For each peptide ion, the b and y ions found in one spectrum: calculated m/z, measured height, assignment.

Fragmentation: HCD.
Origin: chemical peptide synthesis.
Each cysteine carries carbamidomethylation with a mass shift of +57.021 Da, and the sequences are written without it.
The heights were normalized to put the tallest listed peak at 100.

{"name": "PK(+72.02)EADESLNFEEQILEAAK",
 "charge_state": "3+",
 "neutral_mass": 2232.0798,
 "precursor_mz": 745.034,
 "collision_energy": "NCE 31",
 "m_z": [147.113, 218.150, 289.187, 298.176, 418.230, 427.219, 498.256, 531.314, 602.280, 613.283, 644.398, 646.330, 666.801, 742.325, 746.388, 772.456, 829.357, 851.894, 868.423, 901.499, 942.441, 972.957, 1030.542, 1056.484, 1177.610, 1203.553, 1291.653],
 "rel_int": [70, 36, 67, 47, 47, 40, 27, 100, 34, 71, 49, 10, 4, 55, 1, 38, 53, 17, 6, 83, 11, 11, 80, 55, 39, 1, 33],
 "annotation": ["y1", "y2", "y3", "b2", "y4", "b3", "b4", "y5", "b10^2", "b5", "y6", "y11^2", "b11^2", "b6", "y13^2", "y7", "b7", "b14^2", "y15^2", "y8", "b8", "b16^2", "y9", "b9", "y10", "b10", "y11"]}

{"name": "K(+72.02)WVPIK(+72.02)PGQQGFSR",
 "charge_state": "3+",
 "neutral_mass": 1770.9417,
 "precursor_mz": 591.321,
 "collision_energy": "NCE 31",
 "m_z": [175.119, 262.151, 292.166, 297.653, 361.683, 387.203, 409.219, 438.720, 448.766, 466.241, 486.271, 538.778, 583.324, 594.299, 696.408, 722.358, 779.379, 876.432, 896.524, 993.577, 1076.548, 1189.632],
 "rel_int": [14, 20, 1, 1, 1, 36, 2, 35, 1, 13, 61, 4, 7, 11, 10, 6, 12, 100, 7, 1, 1, 1],
 "annotation": ["y1", "y2", "b4^2", "y5^2", "y6^2", "b2", "y3", "y8^2", "b6^2", "y4", "b3", "y9^2", "b4", "y5", "b5", "y6", "y7", "y8", "b6", "b7", "y9", "y10"]}

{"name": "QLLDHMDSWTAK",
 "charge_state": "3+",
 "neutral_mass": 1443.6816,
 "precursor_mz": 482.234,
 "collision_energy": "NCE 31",
 "m_z": [147.113, 218.150, 242.150, 319.198, 355.234, 369.684, 488.221, 505.277, 545.735, 592.309, 602.277, 707.336, 838.376, 853.387, 975.435, 1090.462],
 "rel_int": [100, 35, 77, 31, 5, 3, 80, 7, 34, 45, 58, 29, 25, 2, 4, 2],
 "annotation": ["y1", "y2", "b2", "y3", "b3", "b6^2", "y8^2", "y4", "y9^2", "y5", "y10^2", "y6", "y7", "b7", "y8", "y9"]}

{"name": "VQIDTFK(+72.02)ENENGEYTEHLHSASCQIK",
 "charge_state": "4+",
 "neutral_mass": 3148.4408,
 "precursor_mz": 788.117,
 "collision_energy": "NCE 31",
 "m_z": [147.113, 228.134, 260.197, 341.218, 394.201, 437.215, 452.742, 456.245, 517.264, 525.252, 557.293, 574.285, 587.274, 638.806, 704.361, 706.355, 749.331, 851.896, 870.392, 880.407, 904.477, 921.405, 1001.950, 1017.465, 1033.520, 1110.508, 1276.606],
 "rel_int": [17, 100, 7, 11, 2, 4, 1, 7, 3, 2, 4, 11, 3, 1, 6, 1, 1, 1, 1, 8, 7, 3, 2, 2, 2, 1, 2],
 "annotation": ["y1", "b2", "y2", "b3", "y10^3", "y11^3", "b7^2", "b4", "b8^2", "y13^3", "b5", "b9^2", "y15^3", "b10^2", "b6", "y6", "y19^3", "y14^2", "b14^2", "y15^2", "b7", "b23^3", "y17^2", "y25^3", "b8", "b18^2", "b10"]}

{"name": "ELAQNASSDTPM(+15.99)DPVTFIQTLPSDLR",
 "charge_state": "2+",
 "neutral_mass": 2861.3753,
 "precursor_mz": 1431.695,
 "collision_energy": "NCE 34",
 "m_z": [175.119, 288.203, 587.315, 700.399, 929.505, 1189.658, 1486.826],
 "rel_int": [20, 94, 100, 27, 25, 20, 46],
 "annotation": ["y1", "y2", "y5", "y6", "y8", "y10", "y13"]}

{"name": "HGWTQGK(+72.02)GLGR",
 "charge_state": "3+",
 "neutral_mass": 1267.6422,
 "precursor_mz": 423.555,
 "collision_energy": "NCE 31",
 "m_z": [175.119, 195.088, 232.140, 301.685, 345.224, 381.167, 394.225, 402.246, 482.215, 519.262, 566.299, 602.362, 610.273, 659.383, 667.295, 787.442, 924.432],
 "rel_int": [57, 13, 26, 10, 23, 10, 1, 100, 13, 1, 1, 11, 5, 30, 10, 1, 1],
 "annotation": ["y1", "b2", "y2", "y5^2", "y3", "b3", "y7^2", "y4", "b4", "b9^2", "y10^2", "y5", "b5", "y6", "b6", "y7", "b8"]}